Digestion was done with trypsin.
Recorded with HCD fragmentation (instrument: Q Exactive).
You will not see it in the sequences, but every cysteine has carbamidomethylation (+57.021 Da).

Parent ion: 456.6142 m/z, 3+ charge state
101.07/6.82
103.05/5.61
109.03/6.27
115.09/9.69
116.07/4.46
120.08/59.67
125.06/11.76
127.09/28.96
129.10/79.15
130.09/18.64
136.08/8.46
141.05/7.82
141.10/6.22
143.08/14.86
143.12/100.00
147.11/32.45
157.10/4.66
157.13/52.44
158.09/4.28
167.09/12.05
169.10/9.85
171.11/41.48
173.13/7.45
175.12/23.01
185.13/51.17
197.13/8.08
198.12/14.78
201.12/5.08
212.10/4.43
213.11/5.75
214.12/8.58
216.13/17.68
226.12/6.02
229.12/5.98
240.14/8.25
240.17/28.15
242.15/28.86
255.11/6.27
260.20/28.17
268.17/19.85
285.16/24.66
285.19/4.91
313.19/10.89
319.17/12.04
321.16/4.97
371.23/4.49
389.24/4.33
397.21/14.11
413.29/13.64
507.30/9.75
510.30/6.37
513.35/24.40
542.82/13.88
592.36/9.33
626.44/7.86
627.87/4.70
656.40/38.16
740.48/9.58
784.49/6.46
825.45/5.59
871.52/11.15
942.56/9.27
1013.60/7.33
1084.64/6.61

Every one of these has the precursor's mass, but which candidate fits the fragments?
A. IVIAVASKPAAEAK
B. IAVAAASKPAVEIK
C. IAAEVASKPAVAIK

IAVAAASKPAVEIK, listed as B. b and y ions with a match: 2 for A, 14 for B and 5 for C.

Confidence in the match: secure
What each peak is: {"129.10": "y1-H2O", "130.09": "y1-NH3", "147.11": "y1", "157.13": "a2", "185.13": "b2", "214.12": "int(AAA)", "242.15": "int(AVA)", "260.20": "y2", "268.17": "int(PAV)", "313.19": "int(SKP)", "371.23": "y3-H2O", "389.24": "y3", "397.21": "int(PAVE)", "507.30": "y10(2+)", "542.82": "y11(2+)", "592.36": "y12(2+)", "627.87": "y13(2+)", "656.40": "y6", "784.49": "y7", "871.52": "y8", "942.56": "y9", "1013.60": "y10", "1084.64": "y11"}